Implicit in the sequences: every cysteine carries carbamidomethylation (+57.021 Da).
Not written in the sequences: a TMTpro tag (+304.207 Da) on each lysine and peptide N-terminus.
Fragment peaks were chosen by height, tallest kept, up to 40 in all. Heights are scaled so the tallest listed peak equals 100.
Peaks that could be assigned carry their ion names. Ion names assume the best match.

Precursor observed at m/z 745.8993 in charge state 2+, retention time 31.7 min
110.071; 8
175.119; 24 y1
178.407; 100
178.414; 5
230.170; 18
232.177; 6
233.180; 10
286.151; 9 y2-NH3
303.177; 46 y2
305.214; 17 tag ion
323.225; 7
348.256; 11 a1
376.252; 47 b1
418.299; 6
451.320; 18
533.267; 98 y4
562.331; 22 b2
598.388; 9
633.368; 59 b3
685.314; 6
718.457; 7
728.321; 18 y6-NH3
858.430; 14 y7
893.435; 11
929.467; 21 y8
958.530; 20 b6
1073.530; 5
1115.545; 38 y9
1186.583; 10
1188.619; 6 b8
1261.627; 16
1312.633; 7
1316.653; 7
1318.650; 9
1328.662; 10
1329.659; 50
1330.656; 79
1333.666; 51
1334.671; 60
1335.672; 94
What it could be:
- AWAIPDTEQR [firm]
Modifications: only the fixed ones
Elemental formula: C60[13C]7H104N16[15N]2O20
Monoisotopic mass: 1489.7850 Da
Intensity explained: 43%
Backbone bonds with an ion: 6 of 9
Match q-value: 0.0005
Organism: Homo sapiens
Observed mass: 1489.784 Da
Stretches of unproven order: I4-D6, T7-E8

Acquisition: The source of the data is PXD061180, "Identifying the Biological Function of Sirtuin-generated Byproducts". In terms of species, the sample is from Homo sapiens. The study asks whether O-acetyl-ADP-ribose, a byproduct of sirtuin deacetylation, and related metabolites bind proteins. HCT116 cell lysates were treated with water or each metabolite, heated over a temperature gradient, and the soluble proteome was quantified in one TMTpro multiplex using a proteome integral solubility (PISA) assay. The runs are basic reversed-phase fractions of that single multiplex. Sample conditions: strain: HCT116; material: cell lysate; extract: soluble fraction after 48-58 °C heat gradient; multiplexed treatments: water control, O-acetyl-ADP-ribose, ADP-ribose, nicotinamide, NAD, AMP (1 mM each). The digestion used trypsin. Instrument: Orbitrap Fusion Lumos; fragmentation: HCD.